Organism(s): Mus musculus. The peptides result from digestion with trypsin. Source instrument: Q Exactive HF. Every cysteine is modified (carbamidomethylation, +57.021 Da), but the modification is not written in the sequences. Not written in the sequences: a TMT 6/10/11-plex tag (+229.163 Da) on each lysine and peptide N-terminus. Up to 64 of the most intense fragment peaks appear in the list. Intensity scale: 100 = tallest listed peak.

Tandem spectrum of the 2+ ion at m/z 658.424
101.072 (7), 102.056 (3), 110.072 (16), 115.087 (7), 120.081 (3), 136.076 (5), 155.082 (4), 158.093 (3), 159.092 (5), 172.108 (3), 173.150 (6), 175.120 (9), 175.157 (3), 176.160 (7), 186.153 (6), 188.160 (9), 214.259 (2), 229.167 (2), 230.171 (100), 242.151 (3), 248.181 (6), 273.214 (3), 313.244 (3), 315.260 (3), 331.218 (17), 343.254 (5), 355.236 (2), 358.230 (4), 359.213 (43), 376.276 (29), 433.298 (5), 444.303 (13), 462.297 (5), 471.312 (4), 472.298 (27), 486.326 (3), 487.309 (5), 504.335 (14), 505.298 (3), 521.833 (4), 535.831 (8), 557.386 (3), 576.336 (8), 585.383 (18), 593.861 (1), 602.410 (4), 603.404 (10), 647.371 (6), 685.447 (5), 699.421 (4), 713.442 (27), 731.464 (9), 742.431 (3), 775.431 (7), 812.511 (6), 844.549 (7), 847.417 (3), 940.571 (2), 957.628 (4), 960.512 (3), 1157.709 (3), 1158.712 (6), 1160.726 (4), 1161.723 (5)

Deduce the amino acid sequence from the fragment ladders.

Precursor record: m/z 658.424 | charge 2+ | neutral mass 1314.833 Da.

y series, read from the C-terminus, starting from water plus a proton (19.018):
y1 376.276: +357.258 = K(+229.16)
y2 504.335: +128.059 = Q
y3 603.404: +99.069 = V
y4 731.464: +128.060 = Q
y5 844.549: +113.085 = L/I
y6 957.628: +113.079 = L/I
MH+ minus the last y ion: 358.21 = E with the terminal +229.16

Stepping through the b ions from the N-terminus, beginning from a proton (1.007):
b1 359.213: +358.206 = E with the terminal +229.16
b2 472.298: +113.085 = L/I
b3 585.383: +113.085 = L/I
b4 713.442: +128.059 = Q
b5 812.511: +99.069 = V
b6 940.571: +128.060 = Q
Gap from the last b ion to MH+ - H2O: 357.26 = K(+229.16)

Match = EIIQVQK, mass (calc.) = 1314.828 Da. The steps do not tell L from I, so the letters chosen there are not shown by the ladders.

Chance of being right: 0.99
Fragment assignments:
376.276,y1 +K
504.335,y2 +Q
603.404,y3 +V
731.464,y4 +Q
844.549,y5 +I
957.628,y6 +I
359.213,b1 +E
472.298,b2 +I
585.383,b3 +I
713.442,b4 +Q
812.511,b5 +V
940.571,b6 +Q
486.326,y2-H2O
487.309,y2-NH3
331.218,a1
444.303,a2
557.386,a3
685.447,a4
242.151,int. IQ
355.236,int. IIQ
101.072,immonium Q
102.056,immonium E
230.171,tag ion